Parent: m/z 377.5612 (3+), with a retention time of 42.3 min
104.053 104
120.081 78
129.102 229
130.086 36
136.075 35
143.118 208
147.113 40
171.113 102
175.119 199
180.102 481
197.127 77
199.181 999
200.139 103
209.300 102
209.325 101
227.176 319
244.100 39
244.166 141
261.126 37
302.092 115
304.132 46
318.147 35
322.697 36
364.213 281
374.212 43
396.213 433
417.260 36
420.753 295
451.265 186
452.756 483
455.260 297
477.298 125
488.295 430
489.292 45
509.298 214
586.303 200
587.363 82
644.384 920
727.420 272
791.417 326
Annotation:
104.053 imm. M
143.118 internal VA-CO
171.113 internal VA
175.119 y1
199.181 a2
227.176 b2
261.126 internal IM(ox)
304.132 internal M(ox)GV
318.147 internal IM(ox)G
322.697 y6(2+)
364.213 y7-CH4SO(2+)
374.212 internal LIM(ox)
396.213 y7(2+)
417.260 y3
452.756 y8(2+)
477.298 y9-CH4SO(2+)
488.295 y4
509.298 y9(2+)
587.363 y5
644.384 y6
727.420 y7-CH4SO
791.417 y7
Peptide call: ILIM(ox)GVANKR
Estimated confidence: high, 99%
Alternative assignments: none
PTMs: oxidation on M4
Molecular formula: C49H91N15O13S
Calculated monoisotopic mass: 1129.6641 Da
Matched intensity: 69%
Observed mass: 1129.662 Da

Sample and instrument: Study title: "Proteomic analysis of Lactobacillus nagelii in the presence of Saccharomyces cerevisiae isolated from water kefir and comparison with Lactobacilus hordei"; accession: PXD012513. The digest was prepared with trypsin. Fragmentation: HCD; instrument: Q Exactive HF.